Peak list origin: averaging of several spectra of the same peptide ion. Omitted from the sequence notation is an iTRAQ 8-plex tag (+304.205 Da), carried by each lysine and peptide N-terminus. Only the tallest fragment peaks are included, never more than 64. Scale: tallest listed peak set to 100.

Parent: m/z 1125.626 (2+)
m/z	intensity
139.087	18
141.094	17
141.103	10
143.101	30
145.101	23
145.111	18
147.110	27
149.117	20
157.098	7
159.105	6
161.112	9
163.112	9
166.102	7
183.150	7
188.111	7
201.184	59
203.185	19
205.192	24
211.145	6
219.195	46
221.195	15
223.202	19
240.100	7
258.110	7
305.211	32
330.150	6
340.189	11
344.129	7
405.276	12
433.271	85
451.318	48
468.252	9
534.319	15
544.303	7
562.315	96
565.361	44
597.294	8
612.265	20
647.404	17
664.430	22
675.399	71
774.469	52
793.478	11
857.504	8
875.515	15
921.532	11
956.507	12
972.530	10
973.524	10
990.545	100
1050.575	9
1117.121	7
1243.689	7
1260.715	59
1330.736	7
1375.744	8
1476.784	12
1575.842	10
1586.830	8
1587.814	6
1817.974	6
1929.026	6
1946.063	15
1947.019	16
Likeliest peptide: QEIVTDPLEQEVNK (99%)
Mods: only the fixed ones; Chemical formula: C84[13C]14H164N24[15N]2O33; Intensity explained: 64%; Bonds covered: 12 of 13; Protein match: NADH-quinone oxidoreductase subunit B (nuoB, P0AFC7); Protein's organism: Escherichia coli; Residues the ladder does not order: P7-L8
Identified fragments: 183.150 is PL-CO internal; 211.145 is PL internal; 240.100 is EQ-H2O internal; 258.110 is EQ internal; 305.211 is whole tag; 340.189 is PLE internal; 405.276 is a1; 433.271 is b1; 451.318 is y1; 468.252 is PLEQ internal; 534.319 is a2; 544.303 is b2-H2O; 562.315 is b2; 565.361 is y2; 597.294 is PLEQE internal; 647.404 is a3; 664.430 is y3; 675.399 is b3; 774.469 is b4; 793.478 is y4; 857.504 is b5-H2O; 875.515 is b5; 921.532 is y5; 972.530 is b6-H2O; 973.524 is b6-NH3; 990.545 is b6; 1050.575 is y6; 1117.121 is prec-NH3^2; 1243.689 is y8-NH3; 1260.715 is y8; 1375.744 is y9; 1476.784 is y10; 1575.842 is y11; 1586.830 is b11; 1587.814 is b11 isotope; 1817.974 is y13

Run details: Derived from Escherichia coli. Fragmentation was carried out by HCD.